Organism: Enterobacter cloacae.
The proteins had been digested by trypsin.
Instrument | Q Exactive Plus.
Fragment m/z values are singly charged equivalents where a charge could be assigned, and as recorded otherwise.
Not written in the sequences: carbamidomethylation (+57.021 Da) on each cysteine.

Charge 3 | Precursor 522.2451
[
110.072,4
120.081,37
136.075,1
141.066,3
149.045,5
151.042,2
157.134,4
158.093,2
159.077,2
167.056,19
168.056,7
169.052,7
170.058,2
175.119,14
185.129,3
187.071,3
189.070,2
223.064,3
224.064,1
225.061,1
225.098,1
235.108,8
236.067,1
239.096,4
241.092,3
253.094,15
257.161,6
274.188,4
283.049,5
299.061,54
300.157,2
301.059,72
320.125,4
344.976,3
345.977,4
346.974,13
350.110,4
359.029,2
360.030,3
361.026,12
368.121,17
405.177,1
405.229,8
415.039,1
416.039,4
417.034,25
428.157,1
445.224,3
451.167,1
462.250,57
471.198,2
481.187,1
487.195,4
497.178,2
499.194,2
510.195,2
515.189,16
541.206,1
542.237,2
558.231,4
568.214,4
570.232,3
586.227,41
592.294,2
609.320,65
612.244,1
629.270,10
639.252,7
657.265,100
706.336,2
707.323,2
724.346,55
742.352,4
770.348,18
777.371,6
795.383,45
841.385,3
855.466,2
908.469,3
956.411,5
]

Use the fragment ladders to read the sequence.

The neutral mass of the precursor (m/z 522.2451, 3+) is 1563.713 Da.

With water plus a proton (19.018) as the starting point, the y ladder from the C-terminus reads:
y1 175.119: +156.101 = R
y2 274.188: +99.069 = V
y3 405.229: +131.041 = M
y4 462.250: +57.021 = G
y5 609.320: +147.070 = F
y6 724.346: +115.026 = D
y7 795.383: +71.037 = A
y8 908.469: +113.086 = L/I
Going from the last y ion to the whole peptide (MH+): 656.25 = a gap, left open

b ladder, read from the N-terminal end, beginning with a proton (1.007):
b2 253.094: +252.087 = a mass that would fit D + H
b3 368.121: +115.027 = D
b4 515.189: +147.068 = F
b5 586.227: +71.038 = A
b6 657.265: +71.038 = A
b7 770.348: +113.083 = L/I
b8 841.385: +71.037 = A
b9 956.411: +115.026 = D

So far the sequence reads [252.087]DFAALADFGMVR, with masses in place of the unread parts. L stands for leucine or isoleucine, which have the same mass.

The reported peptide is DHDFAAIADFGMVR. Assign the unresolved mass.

The gap of 252.087 is DH, calculated 252.086.
The whole peptide comes to 1563.714 Da, against 1563.713 measured.

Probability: 99%
Peak labels: 175.119 y1, 274.188 y2, 405.229 y3, 462.250 y4, 609.320 y5, 724.346 y6, 795.383 y7, 908.469 y8, 253.094 b2, 368.121 b3, 515.189 b4, 586.227 b5, 657.265 b6, 770.348 b7, 841.385 b8, 956.411 b9, 158.093 y1-NH3, 257.161 y2-NH3, 445.224 y4-NH3, 592.294 y5-NH3, 706.336 y6-H2O, 707.323 y6-NH3, 777.371 y7-H2O, 350.110 b3-H2O, 497.178 b4-H2O, 568.214 b5-H2O, 639.252 b6-H2O, 225.098 a2, 487.195 a4, 558.231 a5, 629.270 a6, 742.352 a7, 157.134 internal-AI-CO, 159.077 internal-AD-CO, 185.129 internal-AI, 187.071 internal-AD, 189.070 internal-GM, 300.157 internal-IAD, 320.125 internal-DFG, 405.177 internal-DFAA, 451.167 internal-DFGM, 471.198 internal-HDFA, 110.072 imm(H), 120.081 imm(F)